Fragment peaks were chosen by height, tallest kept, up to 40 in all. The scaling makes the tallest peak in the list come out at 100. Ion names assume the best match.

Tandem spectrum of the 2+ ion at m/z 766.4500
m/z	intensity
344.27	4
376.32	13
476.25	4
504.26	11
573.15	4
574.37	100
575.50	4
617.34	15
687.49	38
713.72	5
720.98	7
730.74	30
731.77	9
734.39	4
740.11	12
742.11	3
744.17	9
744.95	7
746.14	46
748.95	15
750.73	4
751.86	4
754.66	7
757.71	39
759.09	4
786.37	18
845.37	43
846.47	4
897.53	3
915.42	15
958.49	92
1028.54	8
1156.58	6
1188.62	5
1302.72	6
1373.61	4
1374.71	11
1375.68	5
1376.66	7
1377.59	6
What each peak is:
376.32  y1
476.25  a2
504.26  b2
574.37  y3
575.50  y3 M+1
617.34  b3
687.49  y4
746.14  b4
757.71  precursor-18^2
786.37  y5
845.37  b5
846.47  b5 M+1
897.53  y6-18
915.42  y6
958.49  b6
1028.54  y7
1156.58  b8
1188.62  y8
Call: [TMT6plex]-NC[Carbamidomethyl]LEVLPTK[TMT6plex] - 99%
Modified residues: a TMT 6/10/11-plex tag on the N-terminus, carbamidomethylation on C2 and a TMT 6/10/11-plex tag on K9
Elemental formula: C62[13C]8H120N14[15N]2O19S
Calculated mass: 1530.8845 Da
Precursor mass error: +0.6 ppm
Intensity explained: 73%
Backbone bonds with an ion: 7 of 8
From protein: E3 ubiquitin-protein ligase UBR5 (Ubr5, Q80TP3)
Position in protein: 2087-2095
Species: Mus musculus
Neutral mass: 1530.885 Da
Stretches of unproven order: P7-T8

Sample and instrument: This sample is of Mus musculus origin. The proteins had been digested by trypsin. MS/MS fragmentation: CID. MS2 resolution: low (0.5 m/z tolerance).